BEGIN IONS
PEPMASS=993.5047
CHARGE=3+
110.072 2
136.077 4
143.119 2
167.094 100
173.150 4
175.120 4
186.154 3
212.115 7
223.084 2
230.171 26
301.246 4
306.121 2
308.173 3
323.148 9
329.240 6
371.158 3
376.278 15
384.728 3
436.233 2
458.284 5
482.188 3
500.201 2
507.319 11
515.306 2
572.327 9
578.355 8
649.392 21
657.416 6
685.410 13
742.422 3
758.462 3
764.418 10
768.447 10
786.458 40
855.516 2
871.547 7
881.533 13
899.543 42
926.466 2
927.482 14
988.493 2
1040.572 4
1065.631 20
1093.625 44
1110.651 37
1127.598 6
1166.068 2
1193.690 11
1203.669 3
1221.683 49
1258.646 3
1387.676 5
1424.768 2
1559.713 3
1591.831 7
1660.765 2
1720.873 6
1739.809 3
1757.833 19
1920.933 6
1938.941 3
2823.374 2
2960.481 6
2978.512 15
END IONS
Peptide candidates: {"[+229.1629]-VEGGITLH[+57.0215]QPTGDEMSIYDAAMK[+229.1629]": 0.90}
PTMs: a TMT 6/10/11-plex tag on the N-terminus, carbamidomethylation on H8 and a TMT 6/10/11-plex tag on K23 | Molecular formula: C123[13C]8H210N30[15N]2O42S2 | Calculated monoisotopic mass: 2977.4931 Da | Bond coverage: 20 of 22 | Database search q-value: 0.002 | Neutral mass: 2977.492 Da | Residues whose order the peaks leave open: T11-D13
What each peak is: 376.278 -> y1 | 507.319 -> y2 | 578.355 -> y3 | 649.392 -> y4 | 764.418 -> y5 | 927.482 -> y6 | 1040.572 -> y7 | 1127.598 -> y8 | 1258.646 -> y9 | 1387.676 -> y10 | 1660.765 -> y13 | 1757.833 -> y14 | 329.240 -> b1 | 458.284 -> b2 | 515.306 -> b3 | 572.327 -> b4 | 685.410 -> b5 | 786.458 -> b6 | 899.543 -> b7 | 1093.625 -> b8 | 1221.683 -> b9 | 1591.831 -> b13 | 1720.873 -> b14 | 926.466 -> b15²⁺ | 1938.941 -> b16 | 1739.809 -> y14-H2O | 768.447 -> b6-H2O | 881.533 -> b7-H2O | 1203.669 -> b9-H2O | 1920.933 -> b16-H2O | 301.246 -> a1 | 657.416 -> a5 | 758.462 -> a6 | 871.547 -> a7 | 1065.631 -> a8 | 1193.690 -> a9 | 2978.512 -> precursor | 308.173 -> int LH[+57.0215] | 323.148 -> int H[+57.0215]Q | 371.158 -> int PTGD | 436.233 -> int LH[+57.0215]Q | 500.201 -> int PTGDE | 110.072 -> immonium H | 136.077 -> immonium Y | 230.171 -> tag ion

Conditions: Derived from Cupriavidus necator H16. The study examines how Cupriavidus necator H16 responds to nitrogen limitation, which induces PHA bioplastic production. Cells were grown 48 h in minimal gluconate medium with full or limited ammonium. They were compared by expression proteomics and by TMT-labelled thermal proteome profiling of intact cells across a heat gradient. Experimental condition: strain: H16; material: cells. Digestion protease: trypsin. Acquired on Q Exactive. Charge deconvolution was applied to those fragments whose charge was readable.